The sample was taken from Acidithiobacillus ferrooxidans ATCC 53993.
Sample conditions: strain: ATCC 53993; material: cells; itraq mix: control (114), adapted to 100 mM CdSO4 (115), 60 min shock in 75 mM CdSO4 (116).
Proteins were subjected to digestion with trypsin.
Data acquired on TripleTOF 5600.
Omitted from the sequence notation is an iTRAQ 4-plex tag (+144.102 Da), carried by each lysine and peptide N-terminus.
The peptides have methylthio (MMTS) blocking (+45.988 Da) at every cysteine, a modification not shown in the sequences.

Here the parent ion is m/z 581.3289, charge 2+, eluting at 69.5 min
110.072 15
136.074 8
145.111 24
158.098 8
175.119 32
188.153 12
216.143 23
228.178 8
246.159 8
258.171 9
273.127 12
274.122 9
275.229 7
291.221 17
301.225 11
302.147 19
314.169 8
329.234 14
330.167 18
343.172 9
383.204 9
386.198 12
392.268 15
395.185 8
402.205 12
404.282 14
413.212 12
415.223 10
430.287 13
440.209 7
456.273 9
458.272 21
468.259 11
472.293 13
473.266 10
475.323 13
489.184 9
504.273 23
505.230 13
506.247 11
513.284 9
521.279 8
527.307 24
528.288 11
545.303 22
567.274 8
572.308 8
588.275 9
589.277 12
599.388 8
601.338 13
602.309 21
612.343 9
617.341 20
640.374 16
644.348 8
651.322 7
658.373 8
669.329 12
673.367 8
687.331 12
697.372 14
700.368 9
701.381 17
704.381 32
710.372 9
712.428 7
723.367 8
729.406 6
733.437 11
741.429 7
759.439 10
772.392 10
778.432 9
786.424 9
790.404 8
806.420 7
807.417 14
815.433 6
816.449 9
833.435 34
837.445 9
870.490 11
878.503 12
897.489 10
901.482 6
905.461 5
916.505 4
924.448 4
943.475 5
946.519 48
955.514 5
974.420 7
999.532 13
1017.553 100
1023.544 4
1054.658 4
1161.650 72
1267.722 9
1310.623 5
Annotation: [(145.111, "intact tag"), (175.119, "y1+"), (188.153, "a1+"), (216.143, "b1+"), (329.234, "b2+"), (330.167, "internal IES"), (386.198, "y3-NH3+"), (458.272, "b3+"), (504.273, "y4+"), (545.303, "b4+"), (640.374, "b5-H2O+"), (704.381, "y6+"), (741.429, "b6-H2O+"), (759.439, "b6+"), (815.433, "y7-H2O+"), (833.435, "y7+"), (946.519, "y8+"), (1161.650, "parent+")]
Best hit: AIESITLDR
ID confidence: 0.99
Elemental formula: C47[13C]3H88N13[15N]O17
Mass error: -7.8 ppm
From protein: Argininosuccinate synthase (argG, A0A2W1KJF1)
Position in protein: 287-295